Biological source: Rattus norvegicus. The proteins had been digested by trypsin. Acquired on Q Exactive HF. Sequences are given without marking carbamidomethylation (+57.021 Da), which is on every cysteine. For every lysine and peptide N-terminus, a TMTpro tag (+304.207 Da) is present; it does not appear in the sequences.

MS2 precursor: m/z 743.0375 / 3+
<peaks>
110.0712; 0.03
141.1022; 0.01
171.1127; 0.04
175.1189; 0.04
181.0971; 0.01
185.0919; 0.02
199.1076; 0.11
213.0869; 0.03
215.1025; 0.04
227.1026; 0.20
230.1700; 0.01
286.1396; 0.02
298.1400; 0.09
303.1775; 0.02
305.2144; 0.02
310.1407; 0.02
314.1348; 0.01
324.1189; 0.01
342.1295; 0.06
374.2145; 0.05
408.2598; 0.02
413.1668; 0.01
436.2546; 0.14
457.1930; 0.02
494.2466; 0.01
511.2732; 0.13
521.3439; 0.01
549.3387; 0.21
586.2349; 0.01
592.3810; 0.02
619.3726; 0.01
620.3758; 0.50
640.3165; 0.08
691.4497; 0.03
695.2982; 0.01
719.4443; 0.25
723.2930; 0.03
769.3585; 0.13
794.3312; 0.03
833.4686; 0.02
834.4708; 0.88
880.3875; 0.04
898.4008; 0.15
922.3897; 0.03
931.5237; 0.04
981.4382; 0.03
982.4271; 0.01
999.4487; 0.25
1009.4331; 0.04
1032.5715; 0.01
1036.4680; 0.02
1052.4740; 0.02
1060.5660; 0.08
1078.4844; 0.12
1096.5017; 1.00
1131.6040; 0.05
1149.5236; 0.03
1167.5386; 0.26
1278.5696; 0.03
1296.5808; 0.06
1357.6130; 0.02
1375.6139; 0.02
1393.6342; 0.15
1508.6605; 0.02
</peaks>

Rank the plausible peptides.
MLAVDPEAPTEEEHAQR [0.99]

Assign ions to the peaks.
{"y9": 1096.5017, "b5": 834.4708, "b3": 620.3758, "y10": 1167.5386, "b4": 719.4443, "y8": 999.4487, "b2": 549.3387, "internal PE": 227.1026, "y12": 1393.6342, "y7": 898.4008, "b1": 436.2546, "y6": 769.3585, "y4": 511.2732, "y9-H2O": 1078.4844, "internal PT": 199.1076, "internal PEA": 298.1400, "y5": 640.3165, "b7": 1060.5660, "internal DPE": 342.1295, "y11": 1296.5808, "y3": 374.2145, "b8": 1131.6040, "y7-H2O": 880.3875, "y1": 175.1189, "internal AV": 171.1127, "internal VD": 215.1025, "b6": 931.5237, "internal DP": 213.0869, "y10-H2O": 1149.5236, "y8-H2O": 981.4382, "imm(H)": 110.0712, "y11-H2O": 1278.5696, "a4": 691.4497, "internal PTEEEH": 723.2930, "y2": 303.1775, "a3": 592.3810, "internal DP-CO": 185.0919, "internal AVD": 286.1396, "a1": 408.2598, "y12-H2O": 1375.6139, "intact tag": 305.2144, "internal PTEE": 457.1930, "y13": 1508.6605, "a2": 521.3439, "internal PT-H2O": 181.0971, "y8-NH3": 982.4271, "a7": 1032.5715, "y4-NH3": 494.2466, "internal DPE-H2O": 324.1189, "internal PTEEE": 586.2349, "internal DPEA": 413.1668}

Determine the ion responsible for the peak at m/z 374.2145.
What appears at m/z 374.2145 is y3, namely the last 3 residues (AQR), charge 1+.